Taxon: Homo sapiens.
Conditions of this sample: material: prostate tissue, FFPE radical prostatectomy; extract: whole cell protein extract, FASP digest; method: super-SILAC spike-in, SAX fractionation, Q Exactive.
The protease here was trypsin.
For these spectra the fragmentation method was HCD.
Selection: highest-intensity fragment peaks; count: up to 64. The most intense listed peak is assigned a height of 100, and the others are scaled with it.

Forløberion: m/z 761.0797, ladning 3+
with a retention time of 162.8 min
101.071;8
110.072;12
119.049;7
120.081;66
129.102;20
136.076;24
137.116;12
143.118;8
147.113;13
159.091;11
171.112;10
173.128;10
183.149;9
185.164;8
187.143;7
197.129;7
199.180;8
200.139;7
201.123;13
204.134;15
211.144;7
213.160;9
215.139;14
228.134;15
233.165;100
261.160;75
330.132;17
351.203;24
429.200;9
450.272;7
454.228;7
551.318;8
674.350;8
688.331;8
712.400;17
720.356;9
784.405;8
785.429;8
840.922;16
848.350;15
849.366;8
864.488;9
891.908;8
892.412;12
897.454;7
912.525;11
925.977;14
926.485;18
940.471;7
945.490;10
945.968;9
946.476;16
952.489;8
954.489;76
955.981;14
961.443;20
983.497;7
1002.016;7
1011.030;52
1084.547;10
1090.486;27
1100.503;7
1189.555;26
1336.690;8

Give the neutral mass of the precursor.
2280.217 Da [(m/z − 1.00728) × 3].

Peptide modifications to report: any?
No, none.

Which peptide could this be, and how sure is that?
LFIGGLNTETNEKALETVFGK, 99%

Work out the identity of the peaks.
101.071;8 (?)
110.072;12 (?)
119.049;7 (?)
120.081;66 (imm F)
129.102;20 (y1-H2O+)
136.076;24 (?)
137.116;12 (?)
143.118;8 (internal IG-CO)
147.113;13 (y1+)
159.091;11 (?)
171.112;10 (internal IG)
173.128;10 (internal TV-CO)
183.149;9 (?)
185.164;8 (?)
187.143;7 (?)
197.129;7 (?)
199.180;8 (?)
200.139;7 (internal KA)
201.123;13 (internal TV)
204.134;15 (y2+)
211.144;7 (?)
213.160;9 (?)
215.139;14 (?)
228.134;15 (internal LN)
233.165;100 (a2+)
261.160;75 (b2+)
330.132;17 (?)
351.203;24 (y3+)
429.200;9 (?)
450.272;7 (y4+)
454.228;7 (?)
551.318;8 (y5+)
674.350;8 (?)
688.331;8 (?)
712.400;17 (?)
720.356;9 (?)
784.405;8 (?)
785.429;8 (?)
840.922;16 (y15++)
848.350;15 (?)
849.366;8 (?)
864.488;9 (y8+)
891.908;8 (?)
892.412;12 (?)
897.454;7 (?)
912.525;11 (?)
925.977;14 (y17++)
926.485;18 (y17++ iso1)
940.471;7 (?)
945.490;10 (?)
945.968;9 (y18-NH3++)
946.476;16 (y18-NH3++ iso1)
952.489;8 (?)
954.489;76 (y18++)
955.981;14 (?)
961.443;20 (?)
983.497;7 (?)
1002.016;7 (y19-H2O++)
1011.030;52 (y19++)
1084.547;10 (?)
1090.486;27 (?)
1100.503;7 (?)
1189.555;26 (?)
1336.690;8 (?)

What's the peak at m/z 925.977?
You are looking at y17++ at m/z 925.977, which corresponds to the last 17 residues (GLNTETNEKALETVFGK), charge 2+.

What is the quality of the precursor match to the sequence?
Referenced to the computed m/z of 761.0740, the error is +7.5 ppm.

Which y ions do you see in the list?
y1, y2, y3, y4, y5, y8, y15, y17, y18 and y19.